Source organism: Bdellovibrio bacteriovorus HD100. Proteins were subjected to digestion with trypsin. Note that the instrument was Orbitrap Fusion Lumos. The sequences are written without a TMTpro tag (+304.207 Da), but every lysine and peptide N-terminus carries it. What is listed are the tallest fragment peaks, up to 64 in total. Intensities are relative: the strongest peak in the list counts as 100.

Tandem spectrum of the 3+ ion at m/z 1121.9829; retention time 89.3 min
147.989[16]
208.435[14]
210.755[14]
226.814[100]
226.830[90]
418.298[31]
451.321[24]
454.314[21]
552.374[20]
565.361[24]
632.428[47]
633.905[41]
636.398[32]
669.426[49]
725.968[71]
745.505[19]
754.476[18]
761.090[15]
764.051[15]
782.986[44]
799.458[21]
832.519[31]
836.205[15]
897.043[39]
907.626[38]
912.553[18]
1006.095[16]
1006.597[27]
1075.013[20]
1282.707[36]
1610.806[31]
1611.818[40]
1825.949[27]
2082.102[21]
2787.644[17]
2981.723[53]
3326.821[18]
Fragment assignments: y1+ +K (451.32), y2+ +N (565.36), y3+ +A (636.40), y4+ +Y (799.46), y5+ +L (912.55), y9+ (1282.71), b3+ +AKV (907.63), b3++ (454.31), b5++ +PV (552.37), b6++ +Y (633.91), b7++ +A (669.43), b8++ +I (725.97), b9++ +G (754.48), b10++ +G (782.99), b11++ +V (832.52), b12++ +E (897.04), b14++ +FA (1006.10), b14++ iso1 (1006.60)
Possible identities:
1. AKVPVYAIGGVEFAAPMAALYANK	0.99
Formula: C139[13C]21H254N30[15N]6O39S
Calculated mass: 3362.9246 Da
Precursor mass error: +0.7 ppm
Explained intensity: 49%
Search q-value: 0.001
Source protein: Alpha-beta hydrolase superfamily protein (Bd0201, Q6MR93)
Protein's organism: Bdellovibrio bacteriovorus